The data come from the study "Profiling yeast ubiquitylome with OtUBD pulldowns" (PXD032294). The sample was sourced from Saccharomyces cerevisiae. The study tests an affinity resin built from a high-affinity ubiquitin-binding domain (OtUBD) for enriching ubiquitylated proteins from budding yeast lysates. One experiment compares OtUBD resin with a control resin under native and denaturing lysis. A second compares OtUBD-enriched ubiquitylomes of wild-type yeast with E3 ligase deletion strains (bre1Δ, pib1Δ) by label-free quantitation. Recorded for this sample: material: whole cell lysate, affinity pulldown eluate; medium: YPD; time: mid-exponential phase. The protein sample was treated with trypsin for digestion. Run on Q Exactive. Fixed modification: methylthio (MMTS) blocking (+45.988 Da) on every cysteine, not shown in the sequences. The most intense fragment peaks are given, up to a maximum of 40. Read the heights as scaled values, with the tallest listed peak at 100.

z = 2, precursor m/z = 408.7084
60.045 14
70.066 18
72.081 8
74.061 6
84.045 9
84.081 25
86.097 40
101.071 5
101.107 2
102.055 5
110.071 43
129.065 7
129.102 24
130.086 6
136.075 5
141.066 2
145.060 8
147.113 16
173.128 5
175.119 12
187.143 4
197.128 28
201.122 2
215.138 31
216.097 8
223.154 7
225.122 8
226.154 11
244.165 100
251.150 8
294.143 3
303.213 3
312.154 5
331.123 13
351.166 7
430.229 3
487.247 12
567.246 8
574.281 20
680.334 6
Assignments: 147.113 is y1; 244.165 is y2; 430.229 is y4; 487.247 is y5; 574.281 is y6; 129.102 is y1-H2O; 130.086 is y1-NH3; 226.154 is y2-H2O; 225.122 is b2-H2O; 312.154 is b3-H2O; 102.055 is a1; 215.138 is a2; 101.071 is internal GA-CO; 129.065 is internal GA; 145.060 is internal SG; 173.128 is internal LS-CO; 201.122 is internal LS; 216.097 is internal SGA; 331.123 is internal SGAD; 60.045 is imm. S; 70.066 is imm. P; 84.045 is imm. E-H2O; 84.081 is imm. K-NH3; 86.097 is imm. L/I; 101.107 is imm. K
Sequences that fit:
1. ELSGADPK	75%
2. EISGADPK	20%